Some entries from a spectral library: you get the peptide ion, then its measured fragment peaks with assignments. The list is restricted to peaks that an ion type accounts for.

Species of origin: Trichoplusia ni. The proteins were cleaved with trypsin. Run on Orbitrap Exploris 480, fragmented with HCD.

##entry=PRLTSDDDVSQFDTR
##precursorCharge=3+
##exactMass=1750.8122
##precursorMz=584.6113
              m/z    norm. int. [%]             label
          120.082                 4        immonium F
          175.120                 7                y1
          187.110                 7       internal VS
          216.099                 9       internal SQ
          254.163                 6                b2
          259.143                 3            y2-NH3
          276.169                49                y2
          335.682                 8              b6++
          391.196                 8                y3
          393.196                 5              b7++
          441.705                 5          b8-H2O++
          450.710                23              b8++
          468.295                 5                b4
          538.265                27                y4
          555.328                 4                b5
          649.305                 6            y5-NH3
          666.326                24                y5
          670.358                 8                b6
          736.335                 6            y6-NH3
          753.357                65                y6
          785.388                20                b7
          852.434                 4                y7
          900.412               100                b8
          999.485                 7                b9
         1068.510                 4           b10-H2O
END
Conf.: 0.99